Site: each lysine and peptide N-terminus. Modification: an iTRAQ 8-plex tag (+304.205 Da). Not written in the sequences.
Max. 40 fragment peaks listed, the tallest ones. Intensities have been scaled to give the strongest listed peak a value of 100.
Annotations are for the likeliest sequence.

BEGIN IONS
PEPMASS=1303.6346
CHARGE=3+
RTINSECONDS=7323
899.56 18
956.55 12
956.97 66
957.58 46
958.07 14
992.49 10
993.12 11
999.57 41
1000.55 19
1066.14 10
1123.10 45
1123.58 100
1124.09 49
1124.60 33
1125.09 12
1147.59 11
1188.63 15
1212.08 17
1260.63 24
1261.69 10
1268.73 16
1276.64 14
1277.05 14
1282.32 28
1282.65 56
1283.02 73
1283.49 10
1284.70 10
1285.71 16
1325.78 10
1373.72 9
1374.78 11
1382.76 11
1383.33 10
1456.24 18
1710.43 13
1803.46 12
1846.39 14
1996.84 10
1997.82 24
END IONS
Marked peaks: 899.56: b10^2, 956.97: b11^2, 992.49: b12^2, 999.57: y8, 1000.55: y8+i, 1066.14: b13^2, 1147.59: b14^2, 1212.08: b15^2, 1260.63: y10, 1261.69: y10+i, 1268.73: b16^2, 1373.72: y11, 1996.84: y16
Candidate: ADNNFNKEQQN[Deamidated]AFYEILNM[Oxidation]PNLNEEQR - low; ADN[Deamidated]NFNKEQQNAFYEILNM[Oxidation]PNLNEEQR - very low; ADNNFNKEQQ[Deamidated]NAFYEILNM[Oxidation]PNLNEEQR - very low; ADNNFNKEQ[Deamidated]QNAFYEILNM[Oxidation]PNLNEEQR - very low
The fragments leave the site open.

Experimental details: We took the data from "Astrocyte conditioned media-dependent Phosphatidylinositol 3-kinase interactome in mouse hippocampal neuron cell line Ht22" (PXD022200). The biological material was derived from Mus musculus. Recorded for this sample: strain: Ht22; material: cells; extract: PI3K p85 immunoprecipitate; mixed channels: astrocyte conditioned media x3, cell-free media x3, blocking-peptide negative control. Protein digestion was performed with trypsin. Fragmentation was carried out by CID, with Orbitrap Fusion as the instrument. Expect fragment mass errors of up to 0.5 m/z.